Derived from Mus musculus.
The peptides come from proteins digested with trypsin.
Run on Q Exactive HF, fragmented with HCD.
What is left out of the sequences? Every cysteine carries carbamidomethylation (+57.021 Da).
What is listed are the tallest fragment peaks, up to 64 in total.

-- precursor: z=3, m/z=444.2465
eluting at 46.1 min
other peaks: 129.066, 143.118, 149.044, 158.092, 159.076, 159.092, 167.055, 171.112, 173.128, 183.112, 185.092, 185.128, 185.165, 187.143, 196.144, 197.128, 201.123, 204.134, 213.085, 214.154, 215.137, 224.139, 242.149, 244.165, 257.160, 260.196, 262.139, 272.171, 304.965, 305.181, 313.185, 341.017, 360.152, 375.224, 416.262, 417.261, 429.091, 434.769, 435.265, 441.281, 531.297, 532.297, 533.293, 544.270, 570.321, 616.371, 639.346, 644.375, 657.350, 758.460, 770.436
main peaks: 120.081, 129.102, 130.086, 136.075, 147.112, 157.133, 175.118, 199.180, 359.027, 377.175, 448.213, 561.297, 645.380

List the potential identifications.
KQALESILASDR (confidence 0.99)

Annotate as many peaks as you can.
y1 +R 175.118
y3 +SD 377.175
y4 +A 448.213
y5 +L 561.297
b2 +KQ 257.160
b4 +AL 441.281
b5 +E 570.321
b6 +S 657.350
b7 +I 770.436
y1-NH3 158.092
y3-NH3 360.152
y5-NH3 544.270
b2-H2O 2+ 120.081
b6-H2O 639.346
internal-QAL 313.185

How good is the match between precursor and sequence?
Calculated m/z 444.2490 implies an error of -5.7 ppm.

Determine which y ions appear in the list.
y1, y3, y4 and y5.

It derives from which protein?
Rab3 GTPase-activating protein non-catalytic subunit (Rab3gap2, Q8BMG7), residues 590 to 601.